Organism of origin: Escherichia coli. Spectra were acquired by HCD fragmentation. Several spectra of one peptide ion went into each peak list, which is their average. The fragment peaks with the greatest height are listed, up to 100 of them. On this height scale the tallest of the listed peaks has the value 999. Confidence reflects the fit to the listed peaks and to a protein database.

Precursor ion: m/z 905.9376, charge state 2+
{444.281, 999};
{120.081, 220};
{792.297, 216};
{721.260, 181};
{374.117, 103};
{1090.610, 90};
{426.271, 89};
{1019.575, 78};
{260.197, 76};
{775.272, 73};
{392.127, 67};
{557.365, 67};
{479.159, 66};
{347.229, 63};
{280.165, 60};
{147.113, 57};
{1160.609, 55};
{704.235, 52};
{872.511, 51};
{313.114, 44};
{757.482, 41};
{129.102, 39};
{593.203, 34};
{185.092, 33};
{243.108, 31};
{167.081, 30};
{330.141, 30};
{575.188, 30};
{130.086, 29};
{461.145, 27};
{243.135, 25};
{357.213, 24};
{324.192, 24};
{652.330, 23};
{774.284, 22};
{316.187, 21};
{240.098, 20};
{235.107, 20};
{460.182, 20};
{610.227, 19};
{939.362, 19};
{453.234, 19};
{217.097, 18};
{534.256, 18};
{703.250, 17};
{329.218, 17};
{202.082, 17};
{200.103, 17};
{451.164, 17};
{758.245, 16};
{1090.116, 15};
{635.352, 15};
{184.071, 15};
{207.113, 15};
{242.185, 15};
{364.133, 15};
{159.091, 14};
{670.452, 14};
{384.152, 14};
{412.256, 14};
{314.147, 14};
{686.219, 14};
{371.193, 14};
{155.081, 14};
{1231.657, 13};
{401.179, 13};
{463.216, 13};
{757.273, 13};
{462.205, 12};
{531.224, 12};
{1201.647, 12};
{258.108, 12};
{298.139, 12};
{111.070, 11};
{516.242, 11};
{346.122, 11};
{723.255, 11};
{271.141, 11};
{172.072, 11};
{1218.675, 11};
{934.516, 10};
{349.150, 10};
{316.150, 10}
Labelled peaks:
mz,ion
147.113,y1 +K
260.197,y2 +L
347.229,y3 +S
444.281,y4 +P
557.365,y5 +I
670.452,y6 +L
757.482,y7 +S
872.511,y8 +D
1019.575,y9 +F
1090.610,y10 +A
1218.675,y11 +Q
392.127,b3 +C[Pyro-carbamidomethyl]TF
479.159,b4 +S
593.203,b5 +N
721.260,b6 +Q
792.297,b7 +A
939.362,b8 +F
129.102,y1-H2O
130.086,y1-NH3
242.185,y2-H2O
329.218,y3-H2O
426.271,y4-H2O
1201.647,y11-NH3
374.117,b3-H2O
461.145,b4-H2O
575.188,b5-H2O
703.250,b6-H2O
704.235,b6-NH3
774.284,b7-H2O
775.272,b7-NH3
364.133,a3
451.164,a4
167.081,int(PS-H2O)
184.071,int(SN-H2O)
185.092,int(PS)
200.103,int(QA)
202.082,int(SN)
207.113,int(FS-CO)
217.097,int(FS-H2O)
235.107,int(FS)
243.108,int(NQ)
298.139,int(DSL-H2O)
314.147,int(NQA)
316.150,int(DSL)
330.141,int(SNQ)
349.150,int(FSN)
401.179,int(SNQA)
462.205,int(QAFD)
463.216,int(FDSL)
120.081,imm F
Top candidate: C[Pyro-carbamidomethyl]TFSNQAFDSLIPSLK (prob. 99%)
Calculated monoisotopic mass: 1809.8607 Da
Intensity explained: 84%
From protein: Putative ABC transporter arginine-binding protein 2 (artI, P30859)
Protein's organism: Escherichia coli